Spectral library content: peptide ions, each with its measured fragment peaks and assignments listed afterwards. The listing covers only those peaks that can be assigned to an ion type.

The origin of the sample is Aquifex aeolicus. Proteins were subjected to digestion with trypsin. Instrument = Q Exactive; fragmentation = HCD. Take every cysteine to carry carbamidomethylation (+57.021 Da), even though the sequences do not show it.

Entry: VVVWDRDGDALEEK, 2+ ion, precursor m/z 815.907
[159.091,8] immonium W
[171.149,61] a2
[199.144,78] b2
[258.144,65] y2-H2O
[259.091,6] int. EE
[276.155,72] y2
[298.213,15] b3
[387.187,40] y3-H2O
[401.182,5] int. VWD
[405.198,27] y3
[516.755,5] y9++
[518.283,14] y4
[521.749,6] b9++
[557.270,10] b10++
[589.319,47] y5
[667.303,18] y11++
[707.838,4] y12-H2O++
[708.329,6] y12-NH3++
[716.839,51] y12++
[755.414,4] b6
[761.364,17] y7
[766.373,15] y13++
[806.901,23] p-H2O++
[870.443,22] b7
[927.471,4] b8
[1032.492,17] y9
[1042.495,83] b9
[1113.531,52] b10
[1147.525,12] y10
[1198.619,20] a11
[1226.618,62] b11
[1315.597,5] y11-H2O
[1316.587,6] y11-NH3
[1327.662,21] a12
[1333.600,33] y11
[1355.658,100] b12
[1415.655,6] y12-NH3
[1432.670,36] y12
[1484.699,53] b13
Probability correct: 99%

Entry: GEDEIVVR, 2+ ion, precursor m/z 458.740
[158.092,39] y1-NH3
[159.076,70] a2
[175.119,100] y1
[187.071,35] b2
[373.258,32] y3
[486.341,57] y4
[615.383,40] y5
[730.413,94] y6
Probability correct: 99%

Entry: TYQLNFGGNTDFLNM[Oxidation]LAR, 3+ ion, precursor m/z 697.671
[175.119,27] y1
[217.082,11] int. TD
[228.134,14] int. LN
[233.164,11] int. FL-CO
[234.124,12] int. NF-CO
[237.123,100] a2
[242.151,12] int. QL
[246.156,21] y2
[261.158,9] int. FL
[262.118,9] int. NF
[265.117,26] b2
[292.128,9] int. YQ
[356.195,8] int. QLN
[359.240,16] y3
[393.176,30] b3
[442.275,9] y4-CH4SO
[556.319,47] y5-CH4SO
[603.292,12] y5-NH3
[620.318,94] y5
[669.407,27] y6-CH4SO
[733.402,52] y6
[750.348,9] b6-NH3
[767.374,13] b6
[816.477,34] y7-CH4SO
[880.467,41] y7
[931.499,17] y8-CH4SO
[995.496,25] y8
[1032.545,9] y9-CH4SO
[1096.540,12] y9
[1307.610,6] y12-NH3
Probability correct: 99%

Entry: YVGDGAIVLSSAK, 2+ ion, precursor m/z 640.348
[235.144,100] a2
[263.138,18] b2
[392.213,12] y4
[435.188,3] b4
[505.299,11] y5
[604.363,16] y6
[717.453,7] y7
[845.509,17] y9
[960.542,7] y10
[999.553,5] y11-H2O
[1017.555,91] y11
[1116.626,8] y12
Probability correct: 99%

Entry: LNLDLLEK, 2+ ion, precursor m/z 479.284
[199.181,14] int. LL-CO
[200.140,23] a2
[201.123,4] int. LD-CO
[211.107,34] b2-NH3
[215.139,5] int. LE-CO
[227.176,8] int. LL
[228.134,83] b2
[229.118,12] int. LD
[243.134,5] int. LE
[258.144,29] y2-H2O
[276.155,33] y2
[341.217,7] b3
[342.202,29] int. LDL
[343.160,14] int. NLD
[389.240,31] y3
[439.218,20] b4-NH3
[456.245,16] b4
[470.769,4] p-NH3++
[471.246,8] int. DLLE
[502.323,53] y4
[552.303,9] b5-NH3
[617.351,60] y5
[730.432,100] y6
[827.451,66] y7-NH3
[844.477,97] y7
Probability correct: 99%

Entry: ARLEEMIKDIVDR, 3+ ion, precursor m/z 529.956
[158.092,3] y1-NH3
[175.119,31] y1
[201.123,5] int. DI-CO
[211.119,4] b2-NH3
[229.119,2] int. DI
[242.185,3] int. IK
[243.134,3] int. LE
[244.129,3] int. KD
[273.119,3] y2-NH3
[290.146,3] y2
[300.159,3] b5++
[364.701,7] y6-NH3++
[372.187,4] y3-NH3
[373.215,18] y6++
[389.215,16] y3
[429.756,5] y7++
[470.271,8] b4
[495.275,5] y8++
[502.298,32] y4
[523.954,2] p-H2O+++
[524.282,4] p-NH3+++
[534.780,4] b9-H2O++
[543.785,21] b9++
[571.318,6] a5
[582.287,2] b5-NH3
[599.315,45] b5
[617.326,100] y5
[680.861,3] y11++
[702.363,14] a6
[707.374,5] b12++
[728.394,2] y6-NH3
[730.355,70] b6
[745.420,50] y6
[815.446,36] a7
[843.439,51] b7
[858.503,8] y7
Probability correct: 99%